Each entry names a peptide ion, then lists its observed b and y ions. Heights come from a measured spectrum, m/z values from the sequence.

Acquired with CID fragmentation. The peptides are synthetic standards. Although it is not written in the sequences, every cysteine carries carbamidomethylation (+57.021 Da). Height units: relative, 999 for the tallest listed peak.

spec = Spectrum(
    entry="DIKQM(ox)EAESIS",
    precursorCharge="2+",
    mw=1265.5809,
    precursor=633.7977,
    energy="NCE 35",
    peak_list={
    219.134: (49, "y2"),
    306.166: (73, "y3"),
    357.213: (73, "b3"),
    435.209: (49, "y4"),
    481.218: (122, "b8++"),
    485.272: (49, "b4"),
    506.246: (171, "y5"),
    519.742: (49, "y9++"),
    524.734: (341, "b9++"),
    576.284: (73, "y10++"),
    581.276: (999, "b10++"),
    761.350: (97, "b6"),
    832.387: (97, "b7"),
    910.382: (73, "y8"),
    961.430: (292, "b8"),
    1038.477: (73, "y9"),
    1048.462: (171, "b9")
}
)

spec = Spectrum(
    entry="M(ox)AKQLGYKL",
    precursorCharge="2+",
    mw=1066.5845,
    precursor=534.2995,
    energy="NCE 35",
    peak_list={
    219.080: (60, "b2"),
    238.120: (20, "b4++"),
    260.197: (270, "y2"),
    347.175: (40, "b3"),
    361.216: (20, "y6++"),
    404.705: (20, "b7++"),
    423.260: (70, "y3"),
    425.263: (100, "y7++"),
    460.782: (50, "y8++"),
    468.752: (280, "b8++"),
    475.233: (60, "b4"),
    480.282: (220, "y4"),
    588.317: (150, "b5"),
    593.366: (120, "y5"),
    645.339: (160, "b6"),
    721.424: (100, "y6"),
    808.402: (999, "b7"),
    849.519: (120, "y7"),
    920.556: (30, "y8"),
    936.497: (30, "b8")
}
)

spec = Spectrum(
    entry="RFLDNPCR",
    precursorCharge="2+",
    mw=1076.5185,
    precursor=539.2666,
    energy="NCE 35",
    peak_list={
    175.119: (40, "y1"),
    304.177: (10, "b2"),
    372.195: (40, "b6++"),
    417.261: (40, "b3"),
    432.202: (60, "y3"),
    461.216: (20, "y7++"),
    532.288: (999, "b4"),
    546.245: (929, "y4"),
    646.331: (160, "b5"),
    661.272: (30, "y5"),
    774.356: (40, "y6"),
    903.414: (70, "b7"),
    921.425: (100, "y7")
}
)

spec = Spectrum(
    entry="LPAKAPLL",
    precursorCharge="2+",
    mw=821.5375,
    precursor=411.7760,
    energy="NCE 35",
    peak_list={
    132.102: (30, "y1"),
    211.144: (50, "b2"),
    289.687: (30, "b6++"),
    342.239: (20, "y3"),
    346.229: (110, "b7++"),
    355.234: (999, "y7++"),
    481.313: (20, "b5"),
    541.371: (20, "y5"),
    578.366: (20, "b6"),
    612.408: (170, "y6"),
    691.450: (120, "b7"),
    709.461: (80, "y7")
}
)

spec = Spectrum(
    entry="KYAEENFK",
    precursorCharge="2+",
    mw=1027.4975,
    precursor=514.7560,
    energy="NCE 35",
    peak_list={
    246.626: (80, "b4++"),
    292.166: (60, "b2"),
    294.181: (30, "y2"),
    363.203: (20, "b3"),
    408.224: (100, "y3"),
    450.709: (30, "y7++"),
    492.245: (70, "b4"),
    537.267: (110, "y4"),
    621.288: (50, "b5"),
    666.309: (100, "y5"),
    735.331: (30, "b6"),
    737.346: (659, "y6"),
    882.399: (80, "b7"),
    900.410: (999, "y7")
}
)

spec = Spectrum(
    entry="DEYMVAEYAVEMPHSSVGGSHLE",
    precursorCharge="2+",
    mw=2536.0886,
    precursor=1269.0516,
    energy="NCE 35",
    peak_list={
    408.140: (40, "b3"),
    485.235: (10, "y4"),
    539.181: (30, "b4"),
    542.257: (20, "y5"),
    599.278: (80, "y6"),
    638.249: (50, "b5"),
    698.347: (30, "y7"),
    709.286: (70, "b6"),
    768.859: (10, "y15++"),
    785.379: (60, "y8"),
    838.329: (90, "b7"),
    850.391: (20, "y16++"),
    872.411: (150, "y9"),
    876.866: (10, "b15++"),
    914.912: (20, "y17++"),
    950.431: (50, "y18++"),
    999.965: (30, "y19++"),
    1001.392: (130, "b8"),
    1009.470: (160, "y10"),
    1026.938: (20, "b19++"),
    1065.485: (50, "y20++"),
    1070.453: (30, "b20++"),
    1072.429: (250, "b9"),
    1106.522: (999, "y11"),
    1138.983: (90, "b21++"),
    1147.017: (50, "y21++"),
    1171.498: (180, "b10"),
    1195.525: (160, "b22++"),
    1211.538: (150, "y22++"),
    1237.563: (519, "y12")
}
)